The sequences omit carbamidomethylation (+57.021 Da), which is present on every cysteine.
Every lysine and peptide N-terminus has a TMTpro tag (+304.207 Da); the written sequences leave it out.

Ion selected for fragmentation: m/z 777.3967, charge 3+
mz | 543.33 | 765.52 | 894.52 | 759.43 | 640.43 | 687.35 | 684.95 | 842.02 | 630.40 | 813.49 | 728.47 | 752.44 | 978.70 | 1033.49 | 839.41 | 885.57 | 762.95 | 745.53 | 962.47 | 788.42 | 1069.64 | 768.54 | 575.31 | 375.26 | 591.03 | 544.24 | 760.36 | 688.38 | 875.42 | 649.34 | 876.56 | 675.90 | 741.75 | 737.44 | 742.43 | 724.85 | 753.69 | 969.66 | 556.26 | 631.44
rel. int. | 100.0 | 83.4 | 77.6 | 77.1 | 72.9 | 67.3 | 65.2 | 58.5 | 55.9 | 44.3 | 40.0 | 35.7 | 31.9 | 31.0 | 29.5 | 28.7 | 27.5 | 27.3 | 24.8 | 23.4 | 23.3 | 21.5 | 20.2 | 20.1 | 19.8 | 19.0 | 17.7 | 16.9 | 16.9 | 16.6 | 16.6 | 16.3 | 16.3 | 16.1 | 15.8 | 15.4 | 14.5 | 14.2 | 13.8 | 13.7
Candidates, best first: {"SSSSVSSQGSVASSTGSPASIR": "near certain"}
Mods: only the fixed ones | Formula: C87[13C]7H161N27[15N]2O39 | Precursor mass error: +0.0 ppm | Share of listed intensity explained: 73% | Source protein: Protein FAM83D (FAM83D, Q9H4H8) | Protein positions: 477-498
Fragment annotation: 375.26 y3 | 543.33 y5 | 544.24 y5 isotope | 630.40 y6 | 631.44 y6 isotope | 640.43 b11-H2O++ | 649.34 b11++ | 675.90 b12-H2O++ | 684.95 b12++ | 687.35 y7 | 688.38 y7 isotope | 728.47 b13++ | 737.44 y16-H2O++ | 752.44 b5 | 762.95 b14-H2O++ | 788.42 y8 | 813.49 b15-H2O++ | 839.41 b6 or y18++ | 842.02 b16-H2O++ | 875.42 y9 | 885.57 b17-H2O++ | 894.52 b17++ | 962.47 y10 | 969.66 b19-H2O++ or y21++ | 978.70 b19++ | 1033.49 y11 | 1069.64 b21-H2O++

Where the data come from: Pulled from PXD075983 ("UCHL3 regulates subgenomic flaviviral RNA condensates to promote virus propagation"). The sample analysed here came from Homo sapiens. The study asks which host proteins associate with Zika virus subgenomic flaviviral RNA (sfRNA) during infection. HEK293 cells expressing a BoxB-tagged sfRNA or a control RNA motif together with the BASU biotin ligase were infected with Zika virus or mock-infected, and biotinylated proteins were captured on streptavidin and quantified by isobaric-labelled LC-MS/MS. Cleavage enzyme: trypsin. Instrument = Q Exactive HF; fragmentation = CID. Expect fragment mass errors of up to 0.5 m/z.